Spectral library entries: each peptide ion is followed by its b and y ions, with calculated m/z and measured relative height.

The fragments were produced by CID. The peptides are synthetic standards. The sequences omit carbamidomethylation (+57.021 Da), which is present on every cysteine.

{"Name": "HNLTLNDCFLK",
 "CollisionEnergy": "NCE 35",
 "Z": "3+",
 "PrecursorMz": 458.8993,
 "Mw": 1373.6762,
 "peaks": [[147.113, 165, "y1"], [183.100, 22, "b3(2+)"], [204.136, 9, "y3(2+)"], [233.624, 98, "b4(2+)"], [252.109, 41, "b2"], [260.197, 68, "y2"], [284.152, 46, "y4(2+)"], [290.166, 78, "b5(2+)"], [341.665, 94, "y5(2+)"], [347.188, 168, "b6(2+)"], [365.193, 65, "b3"], [398.687, 999, "y6(2+)"], [404.701, 165, "b7(2+)"], [407.265, 54, "y3"], [466.241, 316, "b4"], [484.716, 38, "b8(2+)"], [558.251, 109, "b9(2+)"], [562.294, 38, "y9(2+)"], [567.296, 155, "y4"], [579.325, 413, "b5"], [614.793, 213, "b10(2+)"], [619.316, 27, "y10(2+)"], [682.323, 337, "y5"], [693.368, 42, "b6"], [796.366, 480, "y6"], [808.395, 6, "b7"], [909.450, 33, "y7"], [968.425, 5, "b8"], [1010.498, 1, "y8"], [1115.494, 13, "b9"]]}

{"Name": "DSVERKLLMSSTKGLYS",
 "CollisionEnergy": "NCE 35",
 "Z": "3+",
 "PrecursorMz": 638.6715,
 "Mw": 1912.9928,
 "peaks": [[203.066, 38, "b2"], [269.113, 125, "y2"], [284.160, 96, "y5(2+)"], [294.143, 6, "b5(2+)"], [302.135, 29, "b3"], [358.190, 18, "b6(2+)"], [378.200, 9, "y7(2+)"], [382.197, 13, "y3"], [431.177, 30, "b4"], [439.219, 22, "y4"], [471.274, 122, "b8(2+)"], [487.237, 46, "y9(2+)"], [536.795, 148, "b9(2+)"], [567.314, 133, "y5"], [580.311, 120, "b10(2+)"], [587.278, 104, "b5"], [600.321, 631, "y11(2+)"], [664.368, 42, "y12(2+)"], [668.361, 130, "y6"], [674.350, 73, "b12(2+)"], [715.373, 198, "b6"], [738.398, 359, "b13(2+)"], [742.419, 225, "y13(2+)"], [755.393, 298, "y7"], [766.909, 178, "b14(2+)"], [806.940, 140, "y14(2+)"], [823.451, 999, "b15(2+)"], [828.457, 147, "b7"], [842.425, 580, "y8"], [856.474, 122, "y15(2+)"], [904.982, 855, "b16(2+)"], [941.541, 94, "b8"], [973.466, 294, "y9"], [1072.582, 43, "b9"], [1086.550, 84, "y10"], [1159.614, 8, "b10"], [1199.634, 13, "y11"], [1246.646, 4, "b11"], [1327.729, 1, "y12"], [1347.694, 3, "b12"], [1475.789, 1, "b13"], [1645.894, 1, "b15"]]}

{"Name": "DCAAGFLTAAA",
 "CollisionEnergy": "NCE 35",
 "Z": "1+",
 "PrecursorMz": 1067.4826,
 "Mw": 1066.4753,
 "peaks": [[333.177, 1, "y4"], [347.102, 2, "b3"], [418.139, 3, "b4"], [446.261, 3, "y5"], [475.161, 2, "b5"], [593.329, 7, "y6"], [622.229, 55, "b6"], [650.351, 14, "y7"], [721.388, 33, "y8"], [735.313, 149, "b7"], [792.425, 38, "y9"], [836.361, 183, "b8"], [907.398, 574, "b9"], [952.456, 10, "y10"], [978.435, 999, "b10"]]}